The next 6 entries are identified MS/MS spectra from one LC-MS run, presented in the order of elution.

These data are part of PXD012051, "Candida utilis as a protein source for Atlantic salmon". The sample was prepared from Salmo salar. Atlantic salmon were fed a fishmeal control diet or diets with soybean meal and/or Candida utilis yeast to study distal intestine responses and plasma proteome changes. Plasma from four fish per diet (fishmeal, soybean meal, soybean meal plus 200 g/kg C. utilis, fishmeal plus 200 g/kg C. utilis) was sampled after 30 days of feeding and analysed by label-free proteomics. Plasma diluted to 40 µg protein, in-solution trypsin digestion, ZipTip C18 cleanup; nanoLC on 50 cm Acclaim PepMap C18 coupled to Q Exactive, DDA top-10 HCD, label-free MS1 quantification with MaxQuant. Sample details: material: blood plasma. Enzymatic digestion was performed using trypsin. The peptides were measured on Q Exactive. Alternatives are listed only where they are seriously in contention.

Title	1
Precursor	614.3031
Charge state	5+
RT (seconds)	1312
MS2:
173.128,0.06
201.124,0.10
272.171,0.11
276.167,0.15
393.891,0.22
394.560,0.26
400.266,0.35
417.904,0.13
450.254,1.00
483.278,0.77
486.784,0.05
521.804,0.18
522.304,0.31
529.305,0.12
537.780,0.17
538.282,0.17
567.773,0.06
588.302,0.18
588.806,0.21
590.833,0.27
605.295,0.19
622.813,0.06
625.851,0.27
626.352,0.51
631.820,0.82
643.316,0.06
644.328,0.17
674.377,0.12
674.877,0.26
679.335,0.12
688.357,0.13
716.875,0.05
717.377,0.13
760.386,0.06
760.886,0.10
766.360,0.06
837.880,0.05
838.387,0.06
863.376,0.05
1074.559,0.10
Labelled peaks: y3 +PRK (400.266) | y4 +E (529.305) | y5 +D (644.328) | y10 (1074.559) | y10²⁺ (537.780) | y11²⁺ +T (588.302) | y12²⁺ +S (631.820) | y13²⁺ +L (688.357) | y14²⁺ +G (716.875) | y15²⁺ +S (760.386) | y24³⁺ (766.360) | b2 +VT (201.124) | b6 (643.316) | y12-H2O²⁺ (622.813) | b14-NH3²⁺ (679.335) | b18-H2O²⁺ (837.880) | b18-NH3²⁺ (838.387) | a2 (173.128) | y10²⁺ iso1 (538.282) | y11²⁺ iso1 (588.806) | y15²⁺ iso1 (760.886)
Candidate: VTGTHFKPSTSGSSSSSGLSTGSGTKDEPRK (confidence 90%)

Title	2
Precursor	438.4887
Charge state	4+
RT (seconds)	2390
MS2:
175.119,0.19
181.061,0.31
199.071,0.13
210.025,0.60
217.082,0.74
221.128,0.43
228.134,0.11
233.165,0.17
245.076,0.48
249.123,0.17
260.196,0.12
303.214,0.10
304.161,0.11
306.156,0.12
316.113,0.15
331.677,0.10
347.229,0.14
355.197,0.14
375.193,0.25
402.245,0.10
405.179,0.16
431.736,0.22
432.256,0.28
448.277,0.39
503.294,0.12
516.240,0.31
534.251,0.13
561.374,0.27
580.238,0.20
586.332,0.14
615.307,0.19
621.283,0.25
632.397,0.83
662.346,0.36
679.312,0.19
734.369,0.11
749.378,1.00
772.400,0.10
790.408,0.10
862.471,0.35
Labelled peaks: y2 +RK (303.214) | y3 +E (432.256) | y5 +TE (662.346) | y5²⁺ (331.677) | y6 +S (749.378) | y6²⁺ (375.193) | y7²⁺ +L (431.736) | internal TEER (516.240)
Candidate: VKVQGETFLSTEERK (confidence 90%)

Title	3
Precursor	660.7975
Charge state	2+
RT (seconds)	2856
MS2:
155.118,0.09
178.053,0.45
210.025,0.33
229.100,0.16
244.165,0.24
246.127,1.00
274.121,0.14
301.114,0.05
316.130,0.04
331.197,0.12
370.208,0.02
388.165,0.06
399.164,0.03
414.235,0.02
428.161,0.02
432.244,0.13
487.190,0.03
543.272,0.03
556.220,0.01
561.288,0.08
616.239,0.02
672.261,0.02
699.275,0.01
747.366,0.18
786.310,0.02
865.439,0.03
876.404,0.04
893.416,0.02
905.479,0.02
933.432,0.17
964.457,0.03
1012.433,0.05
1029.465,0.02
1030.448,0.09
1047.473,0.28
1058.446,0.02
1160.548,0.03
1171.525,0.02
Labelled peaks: y2 +PK (244.165) | y3 +S (331.197) | y4 +T (432.244) | y5 +E (561.288) | y6 +W (747.366) | y7 +E (876.404) | y8 +G (933.432) | y9 +N (1047.473) | y10 +L (1160.548) | b2 +C[Carbamidomethyl]L (274.121) | b3 +N (388.165) | y4-H2O (414.235) | y5-H2O (543.272) | y9-H2O (1029.465) | y9-NH3 (1030.448) | b4-NH3 (428.161) | b5-H2O (556.220) | a2 (246.127) | internal NGE (301.114) | internal EW (316.130) | internal NGEW (487.190)
Candidate: C[Carbamidomethyl]LNGEWETSPK (confidence 99%)

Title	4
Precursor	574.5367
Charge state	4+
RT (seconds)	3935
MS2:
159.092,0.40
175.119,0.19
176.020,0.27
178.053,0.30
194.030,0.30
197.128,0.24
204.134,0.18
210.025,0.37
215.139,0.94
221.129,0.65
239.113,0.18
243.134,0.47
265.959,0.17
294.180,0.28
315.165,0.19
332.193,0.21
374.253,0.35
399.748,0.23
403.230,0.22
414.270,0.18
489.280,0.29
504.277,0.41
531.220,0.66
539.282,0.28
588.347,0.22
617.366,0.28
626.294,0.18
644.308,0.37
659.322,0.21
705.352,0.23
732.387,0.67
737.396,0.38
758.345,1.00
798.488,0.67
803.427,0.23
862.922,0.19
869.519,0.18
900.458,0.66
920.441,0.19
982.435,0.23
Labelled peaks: y2 +FK (294.180) | y5 +YAM (659.322) | y8 +HAD (982.435) | y12²⁺ (705.352) | b2 +IE (243.134) | a2 (215.139) | imm W (159.092)
Candidate: IELTDWQGNKKHADYAMFK (confidence 90%)
Probably mixed in: HTYEINYADLTANAK/3 at m/z 575.28, with b2 (239.113) | y3 (332.193) | y4 (403.230) | y5 (504.277) | b4 (531.220) | y7 (732.387) | b6 (758.345) | y8 (803.427)

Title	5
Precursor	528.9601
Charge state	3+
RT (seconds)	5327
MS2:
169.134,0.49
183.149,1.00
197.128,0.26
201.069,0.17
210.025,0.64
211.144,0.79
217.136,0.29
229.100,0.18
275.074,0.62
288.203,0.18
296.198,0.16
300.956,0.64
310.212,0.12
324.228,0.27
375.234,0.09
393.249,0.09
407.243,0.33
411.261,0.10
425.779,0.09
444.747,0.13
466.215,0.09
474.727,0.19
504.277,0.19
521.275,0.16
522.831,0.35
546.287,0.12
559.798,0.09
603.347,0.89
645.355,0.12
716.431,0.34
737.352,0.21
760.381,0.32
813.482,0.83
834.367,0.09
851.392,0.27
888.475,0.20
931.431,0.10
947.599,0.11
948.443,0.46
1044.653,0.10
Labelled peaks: y4 (521.275) | y6 +SE (737.352) | y7 +N (851.392) | y8 +P (948.443) | y8²⁺ (474.727) | b4 (411.261) | y7-NH3 (834.367) | y8-NH3²⁺ (466.215) | b2-H2O (197.128) | b3-H2O (296.198) | b4-H2O (393.249)
Candidate: LTVPILPNSEC[Carbamidomethyl]TLK (confidence 90%)

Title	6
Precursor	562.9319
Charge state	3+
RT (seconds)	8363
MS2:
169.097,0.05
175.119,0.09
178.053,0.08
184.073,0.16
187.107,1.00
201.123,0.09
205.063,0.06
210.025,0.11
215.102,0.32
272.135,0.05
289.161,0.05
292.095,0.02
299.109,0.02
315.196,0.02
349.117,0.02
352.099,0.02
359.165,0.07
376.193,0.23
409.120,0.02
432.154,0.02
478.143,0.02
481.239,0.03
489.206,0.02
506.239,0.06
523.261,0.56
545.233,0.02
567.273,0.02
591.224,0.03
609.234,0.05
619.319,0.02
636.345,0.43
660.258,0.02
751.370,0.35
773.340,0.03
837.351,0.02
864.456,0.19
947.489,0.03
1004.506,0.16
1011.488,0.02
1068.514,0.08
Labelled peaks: y1 +R (175.119) | y2 +N (289.161) | y3 +S (376.193) | y4 +F (523.261) | y5 +I (636.345) | y6 +D (751.370) | y7 +L (864.456) | y8 +M[Oxidation] (1011.488) | y9 +G (1068.514) | b2 +DV (215.102) | y2-NH3 (272.135) | y3-NH3 (359.165) | y4-NH3 (506.239) | y5-NH3 (619.319) | y8-CH4SO (947.489) | a2 (187.107) | internal LS (201.123) | internal GM[Oxidation] (205.063) | internal SGM[Oxidation] (292.095) | internal SGM[Oxidation]G (349.117) | internal M[Oxidation]GM[Oxidation] (352.099) | internal GM[Oxidation]GM[Oxidation] (409.120)
Candidate: DVLSGM[Oxidation]GM[Oxidation]LDIFSNR (confidence 99%)